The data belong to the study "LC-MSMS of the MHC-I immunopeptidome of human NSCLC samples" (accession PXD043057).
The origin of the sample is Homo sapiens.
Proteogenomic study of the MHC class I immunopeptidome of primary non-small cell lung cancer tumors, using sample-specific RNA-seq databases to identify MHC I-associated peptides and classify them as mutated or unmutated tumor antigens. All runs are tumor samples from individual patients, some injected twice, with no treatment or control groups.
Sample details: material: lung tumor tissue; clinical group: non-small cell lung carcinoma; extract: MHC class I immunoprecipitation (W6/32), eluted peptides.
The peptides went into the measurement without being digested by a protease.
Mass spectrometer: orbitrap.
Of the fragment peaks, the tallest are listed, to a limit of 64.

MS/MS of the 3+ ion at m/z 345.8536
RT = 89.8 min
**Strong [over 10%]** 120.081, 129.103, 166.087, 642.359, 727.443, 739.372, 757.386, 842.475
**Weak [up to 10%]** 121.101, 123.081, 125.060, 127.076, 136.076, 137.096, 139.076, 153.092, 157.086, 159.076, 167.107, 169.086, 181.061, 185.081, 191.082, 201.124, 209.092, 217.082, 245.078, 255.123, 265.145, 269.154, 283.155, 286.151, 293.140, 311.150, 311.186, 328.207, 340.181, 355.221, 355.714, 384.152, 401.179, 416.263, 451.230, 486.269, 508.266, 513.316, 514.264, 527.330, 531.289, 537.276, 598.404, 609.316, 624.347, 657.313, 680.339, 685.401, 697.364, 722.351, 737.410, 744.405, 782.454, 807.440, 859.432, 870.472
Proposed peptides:
1. DERLKDLF	0.98
Modifications: none
Calculated mass: 1034.5397 Da
Error: -0.7 ppm
Share of listed intensity explained: 57%
Precursor neutral mass: 1034.539 Da
Assigned peaks: 166.087: y1, 245.078: b2, 401.179: b3, 514.264: b4, 642.359: b5, 757.386: b6, 870.472: b7, 384.152: b3-NH3, 624.347: b5-H2O, 739.372: b6-H2O, 217.082: a2, 486.269: a4, 842.475: a7, 340.181: parent-NH3+++, 286.151: int. ER, 513.316: int. RLKD, 527.330: int. ERLK, 120.081: immonium F